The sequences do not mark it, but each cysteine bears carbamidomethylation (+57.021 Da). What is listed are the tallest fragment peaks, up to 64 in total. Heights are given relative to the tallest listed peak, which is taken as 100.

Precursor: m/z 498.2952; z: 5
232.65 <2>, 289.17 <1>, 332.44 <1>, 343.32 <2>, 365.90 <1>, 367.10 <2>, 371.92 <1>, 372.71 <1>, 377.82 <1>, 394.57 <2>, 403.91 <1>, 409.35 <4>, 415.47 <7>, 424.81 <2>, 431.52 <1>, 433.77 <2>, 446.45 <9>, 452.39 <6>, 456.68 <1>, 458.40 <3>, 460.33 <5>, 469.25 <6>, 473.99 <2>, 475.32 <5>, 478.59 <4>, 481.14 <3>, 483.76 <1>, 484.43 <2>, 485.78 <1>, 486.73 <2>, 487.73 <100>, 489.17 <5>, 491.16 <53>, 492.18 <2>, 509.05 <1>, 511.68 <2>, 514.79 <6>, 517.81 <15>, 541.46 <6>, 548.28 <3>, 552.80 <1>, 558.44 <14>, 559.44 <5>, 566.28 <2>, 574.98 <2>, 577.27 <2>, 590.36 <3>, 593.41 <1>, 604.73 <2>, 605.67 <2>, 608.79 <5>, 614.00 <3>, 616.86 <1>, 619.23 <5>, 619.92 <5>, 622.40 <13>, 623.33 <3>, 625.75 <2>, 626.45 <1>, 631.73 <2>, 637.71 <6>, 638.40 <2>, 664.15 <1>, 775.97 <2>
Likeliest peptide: RPIPISTTAPPIQSPLPVIPHQK
Confidence: probable, 90%
Next best: RPIPISTTAPPVQTPLPVIPHQK [unlikely, 10%]
Formula: C115H191N31O30; Calculated monoisotopic mass: 2486.4373 Da; Matched intensity: 30%; Order taken from the database: R1-Q13, S14-V18, I19-K23
Marked peaks under the best match: [(622.40, "y5"), (558.44, "y10^2"), (491.16, "y4-18"), (446.45, "b4-18"), (517.81, "b10^2 or y14^3"), (492.18, "y4-18 M+1"), (623.33, "y5 M+1")]

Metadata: The proteins underwent trypsin digestion. Fragmentation by CID. Fragment masses are of low resolution, good to about 0.5 m/z.